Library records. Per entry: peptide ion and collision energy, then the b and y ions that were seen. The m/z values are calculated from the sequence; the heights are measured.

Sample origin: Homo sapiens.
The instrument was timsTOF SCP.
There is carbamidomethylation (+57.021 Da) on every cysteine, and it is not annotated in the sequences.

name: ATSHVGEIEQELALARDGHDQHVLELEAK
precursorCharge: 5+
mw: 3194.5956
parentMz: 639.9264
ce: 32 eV
mz: [1181.543, 938.531, 924.442, 801.472, 795.400, 702.403, 682.315, 591.275, 533.798, 496.251, 469.769, 462.725, 460.277, 397.183, 347.193, 218.150]
int: [729, 277, 671, 685, 787, 715, 693, 66, 780, 635, 999, 919, 955, 809, 160, 685]
ion: ["b11", "y8", "b9", "y7", "b8", "y6", "b7", "b11++", "y9++", "b5", "y8++", "b9++", "y4", "b4", "y3", "y2"]

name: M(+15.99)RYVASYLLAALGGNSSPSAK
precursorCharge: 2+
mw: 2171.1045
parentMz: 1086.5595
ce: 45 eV
mz: [1113.576, 1059.543, 917.469, 804.385, 576.299, 566.276, 489.267, 402.235]
int: [245, 543, 622, 359, 999, 815, 552, 464]
ion: ["b9", "y12", "y10", "y9", "y6", "b4", "y5", "y4"]

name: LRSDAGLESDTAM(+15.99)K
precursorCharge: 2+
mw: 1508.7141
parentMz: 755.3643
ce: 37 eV
mz: [1216.580, 1044.496, 1038.477, 910.419, 842.437, 797.335, 713.394, 668.292, 543.289, 472.251, 466.233, 365.185, 294.148]
int: [547, 471, 192, 423, 471, 211, 999, 807, 557, 913, 298, 932, 720]
ion: ["b12", "b10", "y10", "y8", "b8", "y7", "b7", "y6", "b5", "b4", "y4", "y3", "y2"]

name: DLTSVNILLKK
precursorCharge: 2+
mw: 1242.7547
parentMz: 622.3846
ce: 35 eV
mz: [1015.651, 914.603, 827.571, 743.393, 728.503, 614.460, 501.376, 388.292, 330.166, 275.208]
int: [770, 377, 581, 581, 753, 410, 999, 516, 761, 246]
ion: ["y9", "y8", "y7", "b7", "y6", "y5", "y4", "y3", "b3", "y2"]

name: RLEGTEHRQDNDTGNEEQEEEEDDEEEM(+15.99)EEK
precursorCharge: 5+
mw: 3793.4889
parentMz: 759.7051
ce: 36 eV
mz: [1172.424, 1054.388, 1036.368, 991.433, 939.361, 862.391, 810.319, 805.369, 776.859, 726.335, 714.254, 686.347, 681.276, 611.800, 557.304, 554.286, 552.233, 527.698, 490.257, 470.184, 405.198]
int: [401, 557, 335, 568, 718, 132, 539, 515, 502, 610, 502, 335, 329, 598, 54, 209, 562, 999, 616, 568, 646]
ion: ["y19++", "y8", "y16++", "b17++", "y7", "b15++", "y6", "b14++", "b13++", "b12++", "y11++", "b6", "y5", "b10++", "b5", "b9++", "y4", "y8++", "b8++", "y7++", "y3"]

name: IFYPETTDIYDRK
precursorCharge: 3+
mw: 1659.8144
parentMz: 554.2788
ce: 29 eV
mz: [1140.553, 1011.511, 910.463, 809.415, 774.372, 751.366, 700.838, 694.388, 650.318, 619.307, 581.304, 570.780, 506.259, 424.223, 418.241, 303.214, 291.156, 261.160]
int: [58, 778, 300, 400, 636, 405, 836, 447, 205, 999, 384, 715, 605, 421, 541, 510, 762, 326]
ion: ["y9", "y8", "y7", "y6", "y12++", "b6", "y11++", "y5", "b5", "y10++", "y4", "y9++", "y8++", "b3", "y3", "y2", "y4++", "b2"]

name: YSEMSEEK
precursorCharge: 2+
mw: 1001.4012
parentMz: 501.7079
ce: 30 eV
mz: [839.345, 752.313, 727.260, 623.271, 492.230, 276.155]
int: [260, 449, 567, 449, 426, 999]
ion: ["y7", "y6", "b6", "y5", "y4", "y2"]

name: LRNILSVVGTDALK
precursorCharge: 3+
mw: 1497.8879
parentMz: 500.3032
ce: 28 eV
mz: [796.504, 703.398, 697.436, 610.404, 604.330, 547.309, 497.319, 446.261, 384.235, 331.234]
int: [696, 598, 310, 605, 893, 530, 999, 394, 666, 605]
ion: ["b7", "y7", "b6", "b5", "y6", "y5", "b4", "y4", "b3", "y3"]

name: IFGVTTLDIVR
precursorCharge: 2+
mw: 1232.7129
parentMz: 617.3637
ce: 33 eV
mz: [1120.636, 973.568, 916.546, 847.456, 817.478, 716.430, 619.345, 615.382, 518.297, 502.298, 417.250, 387.271, 318.181, 274.187, 261.160]
int: [80, 999, 617, 315, 613, 550, 168, 432, 38, 743, 243, 617, 814, 453, 520]
ion: ["y10", "y9", "y8", "b8", "y7", "y6", "b6", "y5", "b5", "y4", "b4", "y3", "b3", "y2", "b2"]

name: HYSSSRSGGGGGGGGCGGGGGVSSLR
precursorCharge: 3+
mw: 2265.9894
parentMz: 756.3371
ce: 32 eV
mz: [903.372, 846.443, 825.327, 789.421, 775.342, 732.400, 675.378, 618.357, 617.783, 589.273, 561.336, 560.762, 517.226, 462.267, 366.704, 288.203]
int: [668, 350, 468, 387, 718, 375, 425, 562, 637, 674, 250, 999, 350, 843, 856, 437]
ion: ["b22++", "y10", "b20++", "y9", "y20++", "y8", "y7", "y6", "y15++", "y14++", "y5", "y13++", "b11++", "y4", "y8++", "y2"]

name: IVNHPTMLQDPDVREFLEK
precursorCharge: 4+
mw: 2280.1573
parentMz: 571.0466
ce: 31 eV
mz: [1132.600, 1034.545, 946.970, 920.520, 909.459, 821.452, 793.403, 744.888, 688.346, 681.330, 665.350, 662.362, 624.317, 575.290, 566.803, 536.308, 464.262, 460.764, 389.239, 333.179, 327.203, 276.155]
int: [834, 431, 791, 431, 891, 467, 367, 661, 884, 747, 905, 280, 985, 381, 697, 719, 489, 999, 712, 776, 791, 719]
ion: ["y9", "b9", "b16++", "y7", "y15++", "y6", "b7", "y12++", "y11++", "b12++", "y5", "b6", "y10++", "b10++", "y9++", "y4", "b4", "y7++", "y3", "y5++", "b3", "y2"]

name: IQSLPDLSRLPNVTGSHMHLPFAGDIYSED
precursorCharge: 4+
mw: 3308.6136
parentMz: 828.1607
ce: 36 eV
mz: [1334.743, 1093.994, 1016.421, 513.183, 350.119, 329.182]
int: [691, 999, 560, 980, 691, 121]
ion: ["b12", "y20++", "y9", "y4", "y3", "b3"]

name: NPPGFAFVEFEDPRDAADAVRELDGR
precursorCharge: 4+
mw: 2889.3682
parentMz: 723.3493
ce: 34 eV
mz: [1350.600, 1030.985, 959.462, 830.420, 770.895, 731.351, 644.318, 589.294, 586.805, 584.283, 513.246, 460.251, 458.254, 309.156, 232.140, 212.103]
int: [48, 267, 299, 465, 999, 358, 550, 208, 342, 342, 240, 668, 930, 983, 438, 572]
ion: ["b12", "y18++", "b9", "b8", "y14++", "b7", "y12++", "y5", "y11++", "b6", "b5", "y4", "y8++", "b3", "y2", "b2"]